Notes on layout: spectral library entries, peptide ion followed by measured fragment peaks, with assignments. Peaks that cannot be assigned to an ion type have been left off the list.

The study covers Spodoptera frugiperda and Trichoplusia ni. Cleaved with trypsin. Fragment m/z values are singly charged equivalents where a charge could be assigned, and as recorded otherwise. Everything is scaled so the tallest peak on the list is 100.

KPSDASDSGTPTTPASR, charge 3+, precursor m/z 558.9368
[175.1192, 33] <y1>
[215.6242, 13] <y4^2>
[226.1545, 7] <b2>
[300.1199, 8] <internal PSD>
[333.1868, 7] <y3>
[371.1575, 6] <internal PSDA>
[430.2413, 63] <y4>
[513.2792, 13] <y5-H2O>
[531.2881, 29] <y5>
[573.2125, 6] <internal PSDASD>
[632.3355, 37] <y6>
[701.3106, 14] <b7>
[711.3779, 13] <y7-H2O>
[729.3900, 100] <y7>
[770.3286, 7] <b8-H2O>
[788.3401, 6] <b8>
[827.3556, 5] <b9-H2O>
[845.3625, 20] <b9>
[928.4017, 9] <b10-H2O>
[946.4106, 16] <b10>
Assignment confidence: 0.99

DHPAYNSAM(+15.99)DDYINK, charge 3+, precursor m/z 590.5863
[110.0716, 18] <imm H>
[129.1025, 52] <y1-H2O>
[130.0865, 15] <y1-NH3>
[131.0816, 5] <y2^2>
[136.0759, 90] <imm Y>
[147.1129, 26] <y1>
[225.0984, 19] <a2>
[235.0837, 7] <b2-H2O>
[243.1468, 6] <y2-H2O>
[244.1292, 15] <y2-NH3>
[253.0933, 100] <b2>
[261.1559, 67] <y2>
[332.1634, 9] <internal PAY>
[349.6477, 4] <b6^2>
[350.1417, 13] <b3>
[374.2397, 19] <y3>
[378.0965, 22] <internal M(+15.99)DD>
[392.1833, 5] <internal DYI>
[394.1245, 16] <internal DDY>
[403.1724, 4] <b4-H2O>
[421.1831, 35] <b4>
[446.2035, 17] <internal PAYN>
[507.2081, 4] <internal DDYI>
[537.3036, 18] <y4>
[541.1605, 13] <internal M(+15.99)DDY>
[556.2527, 17] <a5>
[584.2479, 34] <b5>
[652.3325, 12] <y5>
[670.2930, 5] <a6>
[698.2892, 32] <b6>
[767.3109, 33] <b7-H2O>
[785.3215, 28] <b7>
[838.3490, 6] <b8-H2O>
[839.3362, 7] <b8-NH3>
[850.3950, 35] <y7-CH4SO>
[856.3562, 6] <b8>
[914.3923, 25] <y7>
[985.4263, 3] <y8>
[1008.4630, 4] <y9-CH4SO>
Assignment confidence: 0.99

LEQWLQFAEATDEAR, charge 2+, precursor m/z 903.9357
[120.0810, 17] <imm F>
[158.0925, 4] <y1-NH3>
[159.0917, 17] <imm W>
[175.1191, 35] <y1>
[183.0769, 3] <internal AE-H2O>
[201.0864, 3] <internal AE>
[215.1392, 27] <a2>
[240.0980, 10] <internal EQ-H2O>
[242.1501, 12] <internal LQ>
[243.1339, 35] <b2>
[246.1563, 33] <y2>
[258.1082, 21] <internal EQ>
[272.1763, 12] <internal WL-CO>
[287.1505, 18] <internal QW-CO>
[300.1707, 12] <internal WL>
[315.1437, 17] <internal QW>
[353.1833, 4] <b3-H2O>
[371.1928, 67] <b3>
[375.1989, 43] <y3>
[426.1758, 14] <internal EQW-H2O>
[428.2306, 17] <internal QWL>
[444.1871, 8] <internal EQW>
[490.2256, 9] <y4>
[529.2757, 10] <a4>
[539.2619, 6] <b4-H2O>
[540.2493, 3] <b4-NH3>
[557.2731, 22] <b4>
[591.2740, 14] <y5>
[642.3583, 3] <a5>
[644.3015, 2] <y6-H2O>
[652.3397, 3] <b5-H2O>
[662.3100, 43] <y6>
[670.3589, 8] <b5>
[773.3416, 4] <y7-H2O>
[773.8657, 4] <y13-H2O^2>
[774.3602, 6] <y13-NH3^2>
[791.3533, 32] <y7>
[862.3898, 67] <y8>
[1009.4590, 100] <y9>
[1119.5052, 15] <y10-H2O>
[1120.4938, 48] <y10-NH3>
[1137.5172, 99] <y10>
[1250.6025, 79] <y11>
[1436.6814, 44] <y12>
[1547.7188, 4] <y13-NH3>
Assignment confidence: 0.99

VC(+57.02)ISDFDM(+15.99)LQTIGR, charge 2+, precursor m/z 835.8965
[120.0808, 33] <imm F>
[133.0428, 9] <imm C(cam)>
[158.0922, 3] <y1-NH3>
[175.1188, 17] <y1>
[215.1137, 3] <y2-NH3>
[232.1111, 19] <a2>
[232.1399, 31] <y2>
[260.1066, 100] <b2>
[343.1429, 3] <internal C(+57.02)IS-H2O>
[345.2243, 9] <y3>
[361.1528, 6] <internal C(+57.02)IS>
[373.1893, 8] <b3>
[446.2719, 19] <y4>
[476.1825, 2] <internal C(+57.02)ISD>
[540.2579, 3] <y9-NH3^2>
[557.3074, 2] <y5-NH3>
[574.3288, 10] <y5>
[770.4521, 16] <y7-CH4SO>
[885.4766, 14] <y8-CH4SO>
[949.4758, 9] <y8>
[1032.5449, 22] <y9-CH4SO>
[1096.5413, 10] <y9>
[1147.5717, 17] <y10-CH4SO>
[1211.5690, 6] <y10>
[1234.6031, 48] <y11-CH4SO>
[1298.6023, 20] <y11>
[1347.6873, 26] <y12-CH4SO>
[1411.6847, 8] <y12>
Assignment confidence: 0.99

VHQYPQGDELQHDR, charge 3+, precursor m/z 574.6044
[110.0717, 90] <imm H>
[136.0759, 23] <imm Y>
[158.0924, 5] <y1-NH3>
[175.1191, 74] <y1>
[209.1399, 25] <a2>
[214.1057, 9] <y3^2>
[237.1347, 100] <b2>
[290.1458, 20] <y2>
[348.1650, 7] <b3-NH3>
[365.1934, 54] <b3>
[398.1637, 12] <internal PQGD>
[410.1777, 5] <y3-NH3>
[427.2043, 38] <y3>
[429.1877, 12] <internal HQY>
[500.2647, 5] <a4>
[511.2256, 6] <b4-NH3>
[528.2579, 29] <b4>
[537.2538, 5] <y4-H2O>
[538.2378, 20] <y4-NH3>
[555.2623, 36] <y4>
[597.7787, 22] <y10^2>
[668.3478, 32] <y5>
[779.3775, 22] <y6-H2O>
[797.3889, 24] <y6>
[912.4133, 8] <y7>
[969.4377, 39] <y8>
[1080.4740, 30] <y9-NH3>
[1097.4991, 12] <y9>
[1177.5305, 6] <y10-NH3>
[1194.5498, 24] <y10>
Assignment confidence: 0.99